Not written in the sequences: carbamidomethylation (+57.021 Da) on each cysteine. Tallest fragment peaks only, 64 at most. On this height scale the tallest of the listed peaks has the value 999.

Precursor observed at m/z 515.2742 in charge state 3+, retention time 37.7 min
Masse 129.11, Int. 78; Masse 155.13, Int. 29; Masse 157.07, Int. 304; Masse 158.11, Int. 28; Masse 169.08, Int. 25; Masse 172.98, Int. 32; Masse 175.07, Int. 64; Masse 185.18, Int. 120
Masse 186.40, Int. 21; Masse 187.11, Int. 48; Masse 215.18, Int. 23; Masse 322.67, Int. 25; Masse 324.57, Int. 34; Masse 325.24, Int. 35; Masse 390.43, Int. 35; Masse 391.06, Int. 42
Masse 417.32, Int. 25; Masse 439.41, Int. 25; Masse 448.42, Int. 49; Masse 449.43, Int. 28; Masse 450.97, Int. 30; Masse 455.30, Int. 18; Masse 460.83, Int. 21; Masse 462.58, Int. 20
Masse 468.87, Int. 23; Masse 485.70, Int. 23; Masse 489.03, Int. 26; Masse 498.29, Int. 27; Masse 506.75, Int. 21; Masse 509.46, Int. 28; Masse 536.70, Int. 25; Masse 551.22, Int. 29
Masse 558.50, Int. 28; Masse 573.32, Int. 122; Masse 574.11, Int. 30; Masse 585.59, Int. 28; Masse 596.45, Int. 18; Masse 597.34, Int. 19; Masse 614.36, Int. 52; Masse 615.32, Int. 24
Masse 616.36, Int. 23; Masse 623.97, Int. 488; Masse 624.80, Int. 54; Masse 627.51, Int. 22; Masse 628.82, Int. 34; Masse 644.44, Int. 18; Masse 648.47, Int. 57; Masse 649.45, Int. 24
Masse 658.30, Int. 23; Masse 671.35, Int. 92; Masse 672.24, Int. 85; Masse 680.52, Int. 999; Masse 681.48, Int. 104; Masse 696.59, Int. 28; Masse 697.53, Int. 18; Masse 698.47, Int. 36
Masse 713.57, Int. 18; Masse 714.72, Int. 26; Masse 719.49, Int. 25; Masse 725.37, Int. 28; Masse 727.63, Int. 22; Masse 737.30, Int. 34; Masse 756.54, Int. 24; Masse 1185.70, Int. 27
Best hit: AILTDEQEARLER
Confidence: 99%
Modified residues: none
Calculated mass: 1542.8002 Da
Error: +0.4 ppm
Intensity explained: 56%
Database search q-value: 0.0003
Marked peaks:
y11++ 680.52
y10++ 623.97
a2+ or y1-H2O+ 157.07
y4+ or y9++ 573.32
b2+ 185.18
y11-H2O++ 671.35
y1+ 175.07
y3+ 417.32
y5+ 644.44

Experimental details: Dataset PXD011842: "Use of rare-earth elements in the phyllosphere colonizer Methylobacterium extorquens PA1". Sample species: Methylorubrum extorquens PA1. Sample conditions: strain: PA1; material: bacterial cells. The proteins had been digested by trypsin. MS2 spectra: HCD, acquired on Orbitrap Fusion. Fragment tolerance: 0.5 m/z.